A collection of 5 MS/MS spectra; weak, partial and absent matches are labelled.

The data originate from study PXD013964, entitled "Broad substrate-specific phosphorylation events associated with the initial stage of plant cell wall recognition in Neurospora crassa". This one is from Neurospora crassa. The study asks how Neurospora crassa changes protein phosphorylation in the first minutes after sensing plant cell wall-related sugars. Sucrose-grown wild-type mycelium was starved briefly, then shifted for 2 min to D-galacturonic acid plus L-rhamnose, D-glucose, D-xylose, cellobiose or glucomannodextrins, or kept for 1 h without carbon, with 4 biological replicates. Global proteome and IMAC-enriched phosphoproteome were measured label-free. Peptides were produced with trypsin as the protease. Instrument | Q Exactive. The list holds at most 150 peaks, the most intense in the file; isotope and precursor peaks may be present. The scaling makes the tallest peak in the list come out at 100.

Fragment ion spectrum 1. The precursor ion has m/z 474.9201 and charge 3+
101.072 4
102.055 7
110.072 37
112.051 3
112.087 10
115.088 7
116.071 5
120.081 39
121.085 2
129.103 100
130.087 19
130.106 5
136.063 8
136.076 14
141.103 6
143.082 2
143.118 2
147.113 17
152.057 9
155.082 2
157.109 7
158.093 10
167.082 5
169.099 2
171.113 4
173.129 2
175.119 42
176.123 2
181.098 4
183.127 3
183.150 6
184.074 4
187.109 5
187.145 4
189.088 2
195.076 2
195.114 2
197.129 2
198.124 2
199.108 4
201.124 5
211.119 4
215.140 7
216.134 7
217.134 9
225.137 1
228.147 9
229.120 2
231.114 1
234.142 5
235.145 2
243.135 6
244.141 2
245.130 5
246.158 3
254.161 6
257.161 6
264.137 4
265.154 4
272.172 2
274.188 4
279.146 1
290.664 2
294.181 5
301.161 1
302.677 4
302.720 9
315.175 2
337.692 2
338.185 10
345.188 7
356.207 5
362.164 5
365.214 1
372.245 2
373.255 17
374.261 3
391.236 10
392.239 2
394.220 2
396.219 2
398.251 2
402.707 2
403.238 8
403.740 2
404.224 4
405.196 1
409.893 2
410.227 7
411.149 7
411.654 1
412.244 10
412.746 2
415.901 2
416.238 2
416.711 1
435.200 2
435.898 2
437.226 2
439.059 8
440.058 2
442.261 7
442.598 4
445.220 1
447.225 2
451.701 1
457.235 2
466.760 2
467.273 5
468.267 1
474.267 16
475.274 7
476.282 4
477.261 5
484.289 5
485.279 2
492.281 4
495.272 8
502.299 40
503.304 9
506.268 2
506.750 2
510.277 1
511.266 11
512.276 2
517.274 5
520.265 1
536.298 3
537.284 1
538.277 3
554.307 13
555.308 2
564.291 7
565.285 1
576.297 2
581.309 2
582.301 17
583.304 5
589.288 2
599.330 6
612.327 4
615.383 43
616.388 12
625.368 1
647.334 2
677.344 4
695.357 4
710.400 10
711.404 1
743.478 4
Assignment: RAPST[Phospho]SKLEVVR [40%]; RAPSTS[Phospho]KLEVVR [30%]; RAPS[Phospho]TSKLEVVR [25%]
Identified fragments for the first candidate: 175.12: y1 +R; 274.19: y2 +V; 373.26: y3 +V; 502.30: y4 +E; 615.38: y5 +L; 743.48: y6 +K; 372.25: y6++; 506.27: y8++ +T[Phospho]S; 228.15: b2 +RA; 157.11: y1-H2O; 158.09: y1-NH3; 257.16: y2-NH3; 484.29: y4-H2O; 211.12: b2-NH3; 394.22: b4-H2O; 495.27: b5-H3PO4; 582.30: b6-H3PO4; 710.40: b7-H3PO4; 412.24: b8-H3PO4++; 442.26: p-H3PO4+++; 102.06: imm. E; 112.09: imm. R-NH3; 176.12: y1 13C; 374.26: y3 13C; 412.75: b8-H3PO4++ 13C; 442.60: p-H3PO4+++ 13C; 503.30: y4 13C; 583.30: b6-H3PO4 13C; 616.39: y5 13C; 711.40: b7-H3PO4 13C

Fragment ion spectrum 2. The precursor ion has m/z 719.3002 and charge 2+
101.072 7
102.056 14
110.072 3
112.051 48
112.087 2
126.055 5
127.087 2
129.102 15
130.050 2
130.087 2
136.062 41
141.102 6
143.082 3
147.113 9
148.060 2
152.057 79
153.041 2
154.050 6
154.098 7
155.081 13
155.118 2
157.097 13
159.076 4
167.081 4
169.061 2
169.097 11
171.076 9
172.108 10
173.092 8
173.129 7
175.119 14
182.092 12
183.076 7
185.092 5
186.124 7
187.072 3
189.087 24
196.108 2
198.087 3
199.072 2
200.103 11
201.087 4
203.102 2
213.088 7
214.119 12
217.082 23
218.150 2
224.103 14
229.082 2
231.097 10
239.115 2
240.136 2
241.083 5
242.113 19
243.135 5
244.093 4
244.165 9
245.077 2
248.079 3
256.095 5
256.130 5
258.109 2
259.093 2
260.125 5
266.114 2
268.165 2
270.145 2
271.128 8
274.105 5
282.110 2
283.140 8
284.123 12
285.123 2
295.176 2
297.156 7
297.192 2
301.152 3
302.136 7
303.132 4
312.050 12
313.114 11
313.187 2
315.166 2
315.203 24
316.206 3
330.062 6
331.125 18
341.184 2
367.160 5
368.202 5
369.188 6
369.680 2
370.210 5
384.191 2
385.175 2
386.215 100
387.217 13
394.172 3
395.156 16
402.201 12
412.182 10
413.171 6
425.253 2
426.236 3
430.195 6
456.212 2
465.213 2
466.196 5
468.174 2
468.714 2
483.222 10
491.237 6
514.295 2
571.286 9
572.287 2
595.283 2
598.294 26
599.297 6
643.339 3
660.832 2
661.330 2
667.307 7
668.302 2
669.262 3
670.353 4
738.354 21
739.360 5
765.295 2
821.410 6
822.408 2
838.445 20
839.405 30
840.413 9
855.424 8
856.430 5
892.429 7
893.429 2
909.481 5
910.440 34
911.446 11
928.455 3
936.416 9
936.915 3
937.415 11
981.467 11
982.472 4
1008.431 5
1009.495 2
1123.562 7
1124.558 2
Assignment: SEGGVATAS[Phospho]PDPNR [90%]
Bond coverage: 8 of 13
Identified fragments: 175.12: y1 +R; 386.22: y3 +PN; 598.29: y5 +PD; 765.30: y6 +S[Phospho]; 217.08: b2 +SE; 274.11: b3 +G; 331.13: b4 +G; 430.20: b5 +V; 368.20: y3-H2O; 369.19: y3-NH3; 738.35: y7-H3PO4; 369.68: y7-H3PO4++; 910.44: y9-H3PO4; 199.07: b2-H2O; 256.10: b3-H2O; 313.11: b4-H2O; 412.18: b5-H2O; 483.22: b6-H2O; 189.09: a2; 303.13: a4; 402.20: a5; 214.12: int. GGV; 244.09: int. EGG; 102.06: imm. E; 112.09: imm. R-NH3; 387.22: y3 13C; 599.30: y5 13C; 739.36: y7-H3PO4 13C; 911.45: y9-H3PO4 13C

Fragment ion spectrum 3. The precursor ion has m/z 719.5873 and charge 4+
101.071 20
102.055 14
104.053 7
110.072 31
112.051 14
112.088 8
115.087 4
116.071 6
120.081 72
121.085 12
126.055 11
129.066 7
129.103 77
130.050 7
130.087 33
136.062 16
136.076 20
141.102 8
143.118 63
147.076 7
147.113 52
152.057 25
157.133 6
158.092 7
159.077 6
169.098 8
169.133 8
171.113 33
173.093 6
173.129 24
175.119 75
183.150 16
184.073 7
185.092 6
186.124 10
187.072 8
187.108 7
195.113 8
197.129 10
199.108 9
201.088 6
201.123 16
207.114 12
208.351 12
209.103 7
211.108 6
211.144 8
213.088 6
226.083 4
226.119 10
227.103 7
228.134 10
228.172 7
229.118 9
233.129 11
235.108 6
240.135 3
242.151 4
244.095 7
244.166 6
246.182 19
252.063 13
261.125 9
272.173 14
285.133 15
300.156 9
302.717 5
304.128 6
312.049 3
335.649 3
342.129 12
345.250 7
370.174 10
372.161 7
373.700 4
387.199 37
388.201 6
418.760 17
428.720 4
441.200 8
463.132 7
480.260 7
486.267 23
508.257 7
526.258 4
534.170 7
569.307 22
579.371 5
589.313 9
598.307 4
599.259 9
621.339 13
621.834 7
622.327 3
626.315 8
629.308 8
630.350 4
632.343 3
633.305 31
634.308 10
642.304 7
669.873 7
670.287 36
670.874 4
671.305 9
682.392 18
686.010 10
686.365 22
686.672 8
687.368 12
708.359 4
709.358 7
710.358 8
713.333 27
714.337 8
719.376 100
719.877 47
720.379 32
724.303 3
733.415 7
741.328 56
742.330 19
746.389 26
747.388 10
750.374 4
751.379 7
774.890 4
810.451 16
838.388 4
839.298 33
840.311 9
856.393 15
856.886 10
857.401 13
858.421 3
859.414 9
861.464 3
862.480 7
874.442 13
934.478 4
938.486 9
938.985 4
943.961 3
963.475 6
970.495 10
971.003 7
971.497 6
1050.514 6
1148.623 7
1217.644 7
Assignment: DSGRGGS[Phospho]AAPPPLKEGEDSLQIM[Oxidation]VPDR [50%]; DS[Phospho]GRGGSAAPPPLKEGEDSLQIM[Oxidation]VPDR [40%]
Identified fragments for the first candidate: 175.12: y1 +R; 387.20: y3 +PD; 486.27: y4 +V; 633.31: y5 +M[Oxidation]; 746.39: y6 +I; 373.70: y6++; 874.44: y7 +Q; 970.50: y17++; 839.30: b9; 158.09: y1-NH3; 370.17: y3-NH3; 569.31: y5-CH4SO; 682.39: y6-CH4SO; 810.45: y7-CH4SO; 428.72: y7-H2O++; 599.26: b7-H3PO4; 670.29: b8-H3PO4; 335.65: b8-H3PO4++; 741.33: b9-H3PO4; 838.39: b10-H3PO4; 240.14: int. AAP; 101.07: imm. Q; 102.06: imm. E; 104.05: imm. M; 112.09: imm. R-NH3; 388.20: y3 13C; 634.31: y5 13C; 742.33: b9-H3PO4 13C; 747.39: y6 13C; 971.00: y17++ 13C; 971.50: y17++ 13C2

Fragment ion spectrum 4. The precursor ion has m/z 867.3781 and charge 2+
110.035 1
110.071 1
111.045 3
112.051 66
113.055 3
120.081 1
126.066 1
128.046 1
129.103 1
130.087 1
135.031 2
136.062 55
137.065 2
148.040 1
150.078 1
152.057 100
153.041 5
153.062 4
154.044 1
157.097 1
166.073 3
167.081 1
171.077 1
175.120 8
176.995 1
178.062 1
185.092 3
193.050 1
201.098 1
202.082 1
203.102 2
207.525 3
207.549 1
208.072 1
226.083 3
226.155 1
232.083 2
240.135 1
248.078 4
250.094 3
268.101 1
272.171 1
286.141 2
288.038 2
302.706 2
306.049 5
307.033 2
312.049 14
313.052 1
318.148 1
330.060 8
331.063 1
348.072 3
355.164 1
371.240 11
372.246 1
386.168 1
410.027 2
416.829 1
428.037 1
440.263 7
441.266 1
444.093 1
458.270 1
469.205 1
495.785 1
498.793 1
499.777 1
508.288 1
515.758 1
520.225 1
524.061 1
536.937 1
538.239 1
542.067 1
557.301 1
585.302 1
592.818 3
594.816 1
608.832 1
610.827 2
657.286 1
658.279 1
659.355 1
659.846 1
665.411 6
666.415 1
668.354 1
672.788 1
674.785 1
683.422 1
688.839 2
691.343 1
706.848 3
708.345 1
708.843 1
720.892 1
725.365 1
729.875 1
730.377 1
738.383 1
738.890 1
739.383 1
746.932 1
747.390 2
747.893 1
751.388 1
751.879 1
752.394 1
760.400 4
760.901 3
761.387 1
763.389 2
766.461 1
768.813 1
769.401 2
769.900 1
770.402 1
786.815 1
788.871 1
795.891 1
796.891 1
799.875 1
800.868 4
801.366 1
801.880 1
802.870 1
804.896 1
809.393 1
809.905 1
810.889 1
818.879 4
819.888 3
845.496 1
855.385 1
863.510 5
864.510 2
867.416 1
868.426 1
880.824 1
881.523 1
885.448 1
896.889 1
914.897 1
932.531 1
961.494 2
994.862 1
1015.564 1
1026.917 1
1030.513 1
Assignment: TTT[Phospho]SNTSPTPKS[Phospho]PVR [20%]; TTTSNTS[Phospho]PTPKS[Phospho]PVR [20%]; T[Phospho]TTSNTSPTPKS[Phospho]PVR [15%]; TTTS[Phospho]NTSPTPKS[Phospho]PVR [15%]; anything else [30%]
Identified fragments for the first candidate: 175.12: y1 +R; 371.24: y3 +PV; 538.24: y4 +S[Phospho]; 763.39: y6 +PK; 961.49: y8 +PT; 203.10: b2 +TT; 440.26: y4-H3PO4; 520.23: y4-H2O; 665.41: y6-H3PO4; 766.46: y7-H3PO4; 863.51: y8-H3PO4; 1030.51: y9-H2O; 515.76: y9-H2O++; 185.09: b2-H2O; 286.14: b3-H3PO4; 372.25: y3 13C; 441.27: y4-H3PO4 13C; 666.42: y6-H3PO4 13C; 864.51: y8-H3PO4 13C

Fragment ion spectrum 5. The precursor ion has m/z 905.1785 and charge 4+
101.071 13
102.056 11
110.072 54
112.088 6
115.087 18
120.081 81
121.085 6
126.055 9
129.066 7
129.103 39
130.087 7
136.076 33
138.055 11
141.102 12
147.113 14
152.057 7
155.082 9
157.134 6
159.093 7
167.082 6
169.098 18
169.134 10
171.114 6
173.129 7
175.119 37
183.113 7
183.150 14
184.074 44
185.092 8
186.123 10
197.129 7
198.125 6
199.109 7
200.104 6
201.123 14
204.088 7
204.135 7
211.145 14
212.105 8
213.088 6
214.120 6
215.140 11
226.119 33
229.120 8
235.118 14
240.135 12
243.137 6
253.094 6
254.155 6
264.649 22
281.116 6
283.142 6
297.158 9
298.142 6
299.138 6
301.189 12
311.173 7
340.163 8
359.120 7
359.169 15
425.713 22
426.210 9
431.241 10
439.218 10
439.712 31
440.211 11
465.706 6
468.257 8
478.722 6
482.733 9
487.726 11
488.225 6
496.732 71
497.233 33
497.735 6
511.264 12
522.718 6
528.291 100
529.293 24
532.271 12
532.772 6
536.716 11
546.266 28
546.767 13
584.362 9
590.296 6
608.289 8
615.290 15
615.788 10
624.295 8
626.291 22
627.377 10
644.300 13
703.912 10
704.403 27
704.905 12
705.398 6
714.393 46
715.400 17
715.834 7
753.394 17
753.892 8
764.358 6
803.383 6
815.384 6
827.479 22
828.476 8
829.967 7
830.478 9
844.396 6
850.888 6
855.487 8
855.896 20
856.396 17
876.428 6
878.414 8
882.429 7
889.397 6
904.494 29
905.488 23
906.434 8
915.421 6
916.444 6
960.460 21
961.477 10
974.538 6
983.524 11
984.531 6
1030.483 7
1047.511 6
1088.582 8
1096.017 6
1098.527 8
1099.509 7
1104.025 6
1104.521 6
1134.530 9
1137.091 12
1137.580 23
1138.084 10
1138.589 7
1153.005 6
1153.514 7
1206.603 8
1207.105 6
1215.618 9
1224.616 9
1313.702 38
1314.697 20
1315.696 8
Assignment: DSRPTSPHNVSS[Phospho]PVTYRPMDPQNFLSVPGAAGR [70%]; DSRPTSPHNVS[Phospho]SPVTYRPMDPQNFLSVPGAAGR [15%]
Identified fragments for the first candidate: 175.12: y1 +R; 431.24: y5; 528.29: y6 +P; 264.65: y6++; 714.39: y8 +SV; 827.48: y9 +L; 974.54: y10 +F; 1088.58: y11 +N; 1313.70: y13 +PQ; 1137.09: y21++; 876.43: y32++++; 359.17: b3 +DSR; 644.30: b6 +PTS; 878.41: b8 +PH; 439.71: b8++; 496.73: b9++ +N; 546.27: b10++ +V; 1153.01: b20++; 511.26: y6-NH3; 626.29: b6-H2O; 487.73: b9-H2O++; 624.30: b12-H3PO4++; 1104.03: b20-H3PO4++; 129.07: int. GA; 155.08: int. PG; 167.08: int. SP-H2O; 169.13: int. PV-CO; 171.11: int. PT-CO; 173.13: int. VT-CO; 183.11: int. VT-H2O; 185.09: int. SP; 186.12: int. NV-CO; 197.13: int. PV; 198.13: int. PQ-CO; 199.11: int. PT; 200.10: int. GAA; 201.12: int. VT; 213.09: int. DP; 214.12: int. NV; 226.12: int. PQ; 235.12: int. PH; 297.16: int. PGAA; 340.16: int. PQN; 101.07: imm. Q; 110.07: imm. H; 112.09: imm. R-NH3; 120.08: imm. F; 136.08: imm. Y; 121.09: imm. F 13C; 440.21: b8++ 13C; 488.23: b9-H2O++ 13C; 497.23: b9++ 13C; 497.74: b9++ 13C2; 529.29: y6 13C; 546.77: b10++ 13C; 715.40: y8 13C; 828.48: y9 13C; 1104.52: b20-H3PO4++ 13C; 1153.51: b20++ 13C; 1314.70: y13 13C; 1315.70: y13 13C2